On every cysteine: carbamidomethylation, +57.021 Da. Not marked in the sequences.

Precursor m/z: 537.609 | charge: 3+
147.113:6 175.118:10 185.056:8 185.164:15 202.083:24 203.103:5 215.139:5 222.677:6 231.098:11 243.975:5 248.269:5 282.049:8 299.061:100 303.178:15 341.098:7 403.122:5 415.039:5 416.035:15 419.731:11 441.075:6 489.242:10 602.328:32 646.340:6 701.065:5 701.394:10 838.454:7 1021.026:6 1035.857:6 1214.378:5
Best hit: SNTEIVEHVLADGAR
P(correct): 0.99
Next best: none
Modified residues: none; Elemental formula: C67H111N21O25; Calculated mass: 1609.8060 Da; Intensity explained: 37%; Protein: Armadillo repeat-containing protein 4 (CELE_Y57A10A.27, Q9U210); Residues: 224-238; Precursor neutral mass: 1609.805 Da; Order not shown by the fragments: S1-N2, T3-E7, A11-D12, G13-A14
Fragment matches: 175.118 y1; 185.056 b2-NH3; 202.083 b2; 303.178 y3; 419.731 y8 2+; 489.242 y5; 602.328 y6; 646.340 y12-NH3 2+; 701.394 y7; 838.454 y8

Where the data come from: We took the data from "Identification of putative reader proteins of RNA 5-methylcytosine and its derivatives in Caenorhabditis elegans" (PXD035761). Material from Caenorhabditis elegans was analysed. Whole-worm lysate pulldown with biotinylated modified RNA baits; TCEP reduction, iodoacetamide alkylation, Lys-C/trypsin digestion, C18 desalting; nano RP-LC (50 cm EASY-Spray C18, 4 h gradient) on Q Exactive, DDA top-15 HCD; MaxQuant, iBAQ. The sample: material: whole worm lysate, RNA bait pulldown; time: gravid adult; medium: NGM plates with E. coli HB101. Protein digestion was performed with trypsin. The data come from Q Exactive. The peak lists were processed by MaxQuant, which moves fragments of known charge to their 1+ m/z.